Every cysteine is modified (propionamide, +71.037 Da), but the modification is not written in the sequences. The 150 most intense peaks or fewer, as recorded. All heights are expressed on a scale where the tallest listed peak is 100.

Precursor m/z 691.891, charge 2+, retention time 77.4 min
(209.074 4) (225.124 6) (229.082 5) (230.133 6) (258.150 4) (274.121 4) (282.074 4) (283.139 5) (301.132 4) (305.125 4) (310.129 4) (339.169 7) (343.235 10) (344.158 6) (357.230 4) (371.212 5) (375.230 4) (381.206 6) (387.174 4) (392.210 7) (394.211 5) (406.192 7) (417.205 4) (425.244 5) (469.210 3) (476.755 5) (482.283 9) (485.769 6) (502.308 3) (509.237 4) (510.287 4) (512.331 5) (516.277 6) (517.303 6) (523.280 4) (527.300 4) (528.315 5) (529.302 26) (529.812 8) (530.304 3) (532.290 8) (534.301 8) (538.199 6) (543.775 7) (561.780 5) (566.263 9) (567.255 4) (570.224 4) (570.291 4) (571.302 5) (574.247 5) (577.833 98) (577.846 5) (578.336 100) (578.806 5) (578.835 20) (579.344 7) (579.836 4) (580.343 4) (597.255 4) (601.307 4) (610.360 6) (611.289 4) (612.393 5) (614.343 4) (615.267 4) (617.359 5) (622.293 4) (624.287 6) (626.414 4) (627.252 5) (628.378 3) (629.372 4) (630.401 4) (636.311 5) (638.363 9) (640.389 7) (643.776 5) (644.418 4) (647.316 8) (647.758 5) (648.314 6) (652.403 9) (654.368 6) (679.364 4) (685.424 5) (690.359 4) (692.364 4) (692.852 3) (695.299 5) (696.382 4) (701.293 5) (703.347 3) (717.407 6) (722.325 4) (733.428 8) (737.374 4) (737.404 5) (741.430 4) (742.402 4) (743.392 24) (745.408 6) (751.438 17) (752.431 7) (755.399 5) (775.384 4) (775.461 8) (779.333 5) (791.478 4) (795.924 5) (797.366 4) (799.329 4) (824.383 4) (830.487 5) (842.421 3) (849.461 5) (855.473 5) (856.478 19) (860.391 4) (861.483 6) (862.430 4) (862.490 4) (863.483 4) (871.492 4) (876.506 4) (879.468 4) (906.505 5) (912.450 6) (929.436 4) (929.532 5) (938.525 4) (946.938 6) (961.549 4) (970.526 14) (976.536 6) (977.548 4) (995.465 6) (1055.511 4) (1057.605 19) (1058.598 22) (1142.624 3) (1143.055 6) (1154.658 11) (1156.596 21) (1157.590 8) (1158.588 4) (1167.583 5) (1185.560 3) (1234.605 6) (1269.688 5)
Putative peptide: LIWNLDVGEPVK, probability 0.99
Modifications: none; Molecular formula: C65H103N15O18; Calculated mass: 1381.7606 Da; Intensity explained: 17%; Bond coverage: 8 of 11; Protein match: Coronin-2B (CORO2B, Q9UQ03); Precursor neutral mass: 1381.767 Da; Order taken from the database: G8-E9, P10-K12
Fragment ions: y3 343.235, y5 529.302, y6 628.378, y7 743.392, y8 856.478, y9 970.526, y9^2+ 485.769, y10 1156.596, y10^2+ 578.806, y11 1269.688, b4 527.300, b5 640.389, b6 755.399, y6-18 610.360, y9-18^2+ 476.755, y10-17^2+ 570.291, b6-18 737.404, a5 612.393, y5 isotope 530.304, y10 isotope 1157.590, y10 2nd isotope 1158.588

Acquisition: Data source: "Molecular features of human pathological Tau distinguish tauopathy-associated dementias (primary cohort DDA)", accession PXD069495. The sample comes from Homo sapiens. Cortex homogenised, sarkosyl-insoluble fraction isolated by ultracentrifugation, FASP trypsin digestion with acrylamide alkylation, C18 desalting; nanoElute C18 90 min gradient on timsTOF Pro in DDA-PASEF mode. Conditions of this sample: material: cerebral cortex; clinical group: chronic traumatic encephalopathy; extract: sarkosyl-insoluble fraction. Digestion: trypsin. Data acquired on timsTOF Pro.